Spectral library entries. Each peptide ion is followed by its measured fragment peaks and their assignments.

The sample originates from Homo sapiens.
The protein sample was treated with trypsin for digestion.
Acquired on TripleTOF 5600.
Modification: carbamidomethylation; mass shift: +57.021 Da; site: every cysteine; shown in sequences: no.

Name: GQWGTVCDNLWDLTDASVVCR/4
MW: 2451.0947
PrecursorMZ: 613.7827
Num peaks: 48
86.10 27 Imm-L/I
120.08 22
136.08 22
159.09 66 Imm-W
159.12 22
186.09 25 b2
260.11 22
270.13 23
275.13 29
302.12 33
318.13 27
328.15 18
335.15 30 y2
336.15 18
372.18 47
390.11 33 int CDN
417.20 22
429.19 16 b4
434.23 100 y3
456.17 22
497.28 22
498.25 25
515.26 22
533.28 66 y4
577.26 16
602.28 22
620.32 93 y5
621.34 19
629.32 22
689.28 16
691.36 49 y6
693.36 16
695.33 16
760.36 27
798.44 23
806.39 40 y7
807.42 23
903.39 16 y15-H2O²⁺
907.43 44 y8
937.48 36
984.51 29
1020.52 52 y9
1097.50 11
1114.46 16 b10-NH3
1135.54 27 y10
1248.58 11
1286.52 11
1341.61 12
Conf.: 99%

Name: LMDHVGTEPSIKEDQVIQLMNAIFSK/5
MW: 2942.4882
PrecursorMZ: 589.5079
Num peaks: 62
86.10 25 Imm-L/I
101.07 14 Imm-Q
120.09 14
186.09 17
234.14 21 y2
242.16 17
246.10 17
299.18 8
317.13 22 int MNA
328.19 8
363.20 13 y3-H2O
381.21 76 y3
390.21 9
391.20 8
396.19 8
399.70 12
445.71 8
450.24 9
458.27 8
484.19 8
494.31 22
497.22 17 b4
524.25 14
538.29 18
565.33 21 y5
596.29 38 b5
600.30 33
653.35 14
670.36 22
679.37 91 y6
679.40 29
736.36 21
754.34 14 b7
755.38 14
785.40 26
785.89 25
798.42 42
810.42 50 y7
810.47 17
832.42 13
840.92 50
841.40 25
865.39 14 b8-H2O
883.40 100 b8
890.43 29 b16²⁺
897.47 29
923.48 21
923.53 43
946.99 17 b17²⁺
1011.02 25 b18²⁺
1011.51 17
1034.55 25 y9-NH3
1049.50 18
1051.55 21 y9
1051.60 25
1052.57 40
1067.48 30 b10
1162.55 13 b11-H2O
1163.53 8
1180.56 35 b11
1180.61 19
1198.63 9
Conf.: 99%